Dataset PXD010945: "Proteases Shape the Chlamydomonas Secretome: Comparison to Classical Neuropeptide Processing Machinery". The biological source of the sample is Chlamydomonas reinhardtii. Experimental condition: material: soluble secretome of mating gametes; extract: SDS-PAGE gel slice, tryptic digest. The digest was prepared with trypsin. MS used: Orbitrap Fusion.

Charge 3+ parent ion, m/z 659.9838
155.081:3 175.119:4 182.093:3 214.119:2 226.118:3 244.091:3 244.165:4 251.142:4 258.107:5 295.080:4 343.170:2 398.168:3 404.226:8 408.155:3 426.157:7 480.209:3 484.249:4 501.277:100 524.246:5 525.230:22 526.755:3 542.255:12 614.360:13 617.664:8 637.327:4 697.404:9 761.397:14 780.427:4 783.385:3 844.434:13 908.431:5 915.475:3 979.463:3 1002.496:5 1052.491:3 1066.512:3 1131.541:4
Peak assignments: 175.119 y1; 182.093 b2-H2O; 214.119 int(NV); 226.118 int(PQ); 244.091 int(EN); 251.142 y4++; 258.107 int(QE); 295.080 int(M(+15.99)M(+15.99)); 404.226 y3; 426.157 b4-NH3; 484.249 y4-NH3; 501.277 y4; 524.246 b5-H2O; 525.230 b5-NH3; 542.255 b5; 614.360 y5; 637.327 b6-H2O; 761.397 y6; 844.434 y7-CH4SO; 908.431 y7; 915.475 y8-CH4SO; 979.463 y8; 1002.496 y9-CH4SO; 1052.491 b10-H2O; 1066.512 y9; 1131.541 y10-CH4SO
Proposed sequence: QAENVLQESAM(+15.99)M(+15.99)IPQTR (0.99)
Mods: oxidation on M11 and oxidation on M12
Elemental formula: C80H136N24O30S2
Calculated monoisotopic mass: 1976.9296 Da
Error: +0.0 ppm
Intensity explained: 84%
Protein: Tubulin-specific chaperone A (CHLRE_16g670800v5, A8ISI4)
Residues: 54-70
Organism: Chlamydomonas reinhardtii
Neutral mass: 1976.930 Da
Residues the ladder does not order: Q1-V5, L6-E8, Q15-T16